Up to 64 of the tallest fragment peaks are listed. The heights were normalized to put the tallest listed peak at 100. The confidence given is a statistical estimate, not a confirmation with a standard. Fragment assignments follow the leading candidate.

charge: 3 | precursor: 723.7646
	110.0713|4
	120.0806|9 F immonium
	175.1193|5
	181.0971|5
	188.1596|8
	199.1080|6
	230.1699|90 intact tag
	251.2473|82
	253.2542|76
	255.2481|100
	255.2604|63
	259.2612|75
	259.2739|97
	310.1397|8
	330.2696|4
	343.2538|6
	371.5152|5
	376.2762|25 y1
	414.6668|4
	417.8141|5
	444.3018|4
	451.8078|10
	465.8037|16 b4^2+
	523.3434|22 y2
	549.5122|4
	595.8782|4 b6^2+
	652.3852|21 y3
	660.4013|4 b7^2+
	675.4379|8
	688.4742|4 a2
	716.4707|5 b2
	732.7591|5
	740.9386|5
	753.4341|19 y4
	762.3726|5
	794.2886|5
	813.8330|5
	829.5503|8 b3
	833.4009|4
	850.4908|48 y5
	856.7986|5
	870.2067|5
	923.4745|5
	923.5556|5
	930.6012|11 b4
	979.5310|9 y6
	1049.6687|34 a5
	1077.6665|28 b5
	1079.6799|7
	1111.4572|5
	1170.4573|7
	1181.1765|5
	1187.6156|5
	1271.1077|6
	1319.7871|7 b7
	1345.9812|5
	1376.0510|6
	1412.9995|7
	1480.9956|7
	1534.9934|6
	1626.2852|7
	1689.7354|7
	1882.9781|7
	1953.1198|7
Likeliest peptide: [TMT6plex]-EK[TMT6plex]LTFIEPTEFK[TMT6plex] [firm, 99%]
Modifications: a TMT 6/10/11-plex tag on the N-terminus, a TMT 6/10/11-plex tag on K2 and a TMT 6/10/11-plex tag on K12
Monoisotopic mass: 2168.2701 Da
Matched intensity: 34%
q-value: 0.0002
Protein match: Carboxypeptidase D (MGAL_10B083876, A0A8B6FJR5)

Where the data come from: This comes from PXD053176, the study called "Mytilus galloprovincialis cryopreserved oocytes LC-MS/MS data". Source organism: Mytilus galloprovincialis. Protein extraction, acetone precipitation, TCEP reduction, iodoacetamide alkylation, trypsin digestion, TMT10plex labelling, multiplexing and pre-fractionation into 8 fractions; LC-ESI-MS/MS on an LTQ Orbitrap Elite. Experimental condition: material: oocytes; multiplexed conditions: seawater control, DMSO 1.5 M, ethylene glycol 1.5 M, each cryoprotectant with flash freezing or monitored slow freezing; fraction: 6. The protein sample was treated with trypsin for digestion. Data acquired on LTQ Orbitrap Elite.